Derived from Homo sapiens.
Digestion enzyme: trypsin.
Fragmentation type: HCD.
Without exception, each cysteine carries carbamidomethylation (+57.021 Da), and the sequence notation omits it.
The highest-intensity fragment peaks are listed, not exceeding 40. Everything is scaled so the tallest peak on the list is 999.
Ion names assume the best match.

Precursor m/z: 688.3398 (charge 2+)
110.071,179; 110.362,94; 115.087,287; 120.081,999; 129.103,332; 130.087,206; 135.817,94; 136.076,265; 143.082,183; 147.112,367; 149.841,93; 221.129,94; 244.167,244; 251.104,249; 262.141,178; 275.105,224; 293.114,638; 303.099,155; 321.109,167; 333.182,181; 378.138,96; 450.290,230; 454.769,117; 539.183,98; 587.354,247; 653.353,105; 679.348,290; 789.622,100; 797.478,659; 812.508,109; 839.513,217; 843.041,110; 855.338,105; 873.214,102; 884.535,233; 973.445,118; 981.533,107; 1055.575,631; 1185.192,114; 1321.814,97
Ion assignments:
y1 147.112
y3 450.290
y6 797.478
y9 1055.575
b2 321.109
y1-H2O 129.103
y1-NH3 130.087
y8-NH3 981.533
b2-H2O 303.099
a2 293.114
precursor-H2O 2+ 679.348
immonium H 110.071
immonium F 120.081
immonium Y 136.076
Possible peptides:
- [Acetyl]-DYGNSPLHRFK (prob. 0.90)
Modifications: acetylation on the N-terminus
Explained intensity: 57%
Bond coverage: 4 of 10
Protein match: Polypyrimidine tract-binding protein 1 (PTBP1, P26599)
Position in protein: 455-465
Taxon: Homo sapiens